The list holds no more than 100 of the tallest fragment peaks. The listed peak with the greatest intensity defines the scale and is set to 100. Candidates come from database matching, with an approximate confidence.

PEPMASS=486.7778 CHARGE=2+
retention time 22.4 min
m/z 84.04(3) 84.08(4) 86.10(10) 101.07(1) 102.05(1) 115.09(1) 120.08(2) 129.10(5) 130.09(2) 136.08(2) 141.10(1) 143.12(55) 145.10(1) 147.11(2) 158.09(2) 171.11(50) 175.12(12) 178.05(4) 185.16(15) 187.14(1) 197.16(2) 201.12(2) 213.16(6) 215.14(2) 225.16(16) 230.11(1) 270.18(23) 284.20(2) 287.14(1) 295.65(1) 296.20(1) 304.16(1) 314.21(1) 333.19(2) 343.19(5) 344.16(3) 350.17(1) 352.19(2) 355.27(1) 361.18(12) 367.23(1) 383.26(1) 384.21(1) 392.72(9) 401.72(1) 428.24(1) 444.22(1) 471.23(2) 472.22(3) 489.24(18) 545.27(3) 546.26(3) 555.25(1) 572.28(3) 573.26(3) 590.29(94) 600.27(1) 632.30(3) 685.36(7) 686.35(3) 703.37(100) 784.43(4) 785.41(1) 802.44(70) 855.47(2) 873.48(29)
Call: VAVLTQGER
Match confidence: secure, 99%
Share of listed intensity explained: 90%; Observed mass: 971.541 Da
Marked peaks: 175.12: y1 | 304.16: y2 | 361.18: y3 | 489.24: y4 | 590.29: y5 | 295.65: y5++ | 703.37: y6 | 352.19: y6++ | 802.44: y7 | 401.72: y7++ | 873.48: y8 | 171.11: b2 | 270.18: b3 | 383.26: b4 | 158.09: y1-NH3 | 287.14: y2-NH3 | 344.16: y3-NH3 | 471.23: y4-H2O | 472.22: y4-NH3 | 572.28: y5-H2O | 573.26: y5-NH3 | 685.36: y6-H2O | 686.35: y6-NH3 | 343.19: y6-H2O++ | 784.43: y7-H2O | 785.41: y7-NH3 | 392.72: y7-H2O++ | 855.47: y8-H2O | 428.24: y8-H2O++ | 143.12: a2 | 355.27: a4 | 185.16: internal VL-CO | 187.14: internal LT-CO | 213.16: internal VL | 215.14: internal LT | 230.11: internal TQ | 284.20: internal AVL | 296.20: internal VLT-H2O | 314.21: internal VLT | 84.04: E-H2O immonium | 86.10: L/I immonium | 101.07: Q immonium | 102.05: E immonium

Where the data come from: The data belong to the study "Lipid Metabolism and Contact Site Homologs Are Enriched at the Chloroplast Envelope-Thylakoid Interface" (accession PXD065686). Biological source: Lathyrus oleraceus. Sample details: material: chloroplast membrane fraction; extract: sucrose gradient membrane fraction, in-gel tryptic digest. The protease used was trypsin. Instrument | Orbitrap Eclipse.